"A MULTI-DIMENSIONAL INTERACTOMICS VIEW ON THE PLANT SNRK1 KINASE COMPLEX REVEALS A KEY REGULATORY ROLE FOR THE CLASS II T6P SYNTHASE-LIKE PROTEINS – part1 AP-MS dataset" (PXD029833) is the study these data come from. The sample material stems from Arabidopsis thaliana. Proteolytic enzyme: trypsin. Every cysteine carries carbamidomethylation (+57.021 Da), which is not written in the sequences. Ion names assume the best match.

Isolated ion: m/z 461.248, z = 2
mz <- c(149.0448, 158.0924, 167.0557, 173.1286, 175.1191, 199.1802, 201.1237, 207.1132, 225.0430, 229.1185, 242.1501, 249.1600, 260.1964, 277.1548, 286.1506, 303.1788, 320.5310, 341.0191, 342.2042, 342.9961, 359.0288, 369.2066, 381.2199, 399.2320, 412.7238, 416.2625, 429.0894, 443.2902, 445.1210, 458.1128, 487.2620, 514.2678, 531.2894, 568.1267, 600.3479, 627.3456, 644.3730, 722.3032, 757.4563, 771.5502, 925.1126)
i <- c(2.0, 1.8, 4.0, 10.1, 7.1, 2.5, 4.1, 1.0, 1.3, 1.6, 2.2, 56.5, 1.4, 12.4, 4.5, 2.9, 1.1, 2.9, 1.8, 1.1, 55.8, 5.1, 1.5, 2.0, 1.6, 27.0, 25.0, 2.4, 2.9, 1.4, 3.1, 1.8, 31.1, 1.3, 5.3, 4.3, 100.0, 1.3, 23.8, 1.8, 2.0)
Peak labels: 175.12 [y1 +R] | 303.18 [y3 +GA] | 487.26 [y5 +SP] | 600.35 [y6 +L] | 369.21 [y7++ +H] | 412.72 [y8++ +S] | 158.09 [y1-NH3] | 286.15 [y3-NH3]
Proposed sequence: PSHLSPGAR (good)
Modified residues: none
Molecular formula: C39H64N14O12
Monoisotopic mass: 920.4828 Da
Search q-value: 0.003
Measured neutral mass: 920.481 Da
Termini: one end was not made by the enzyme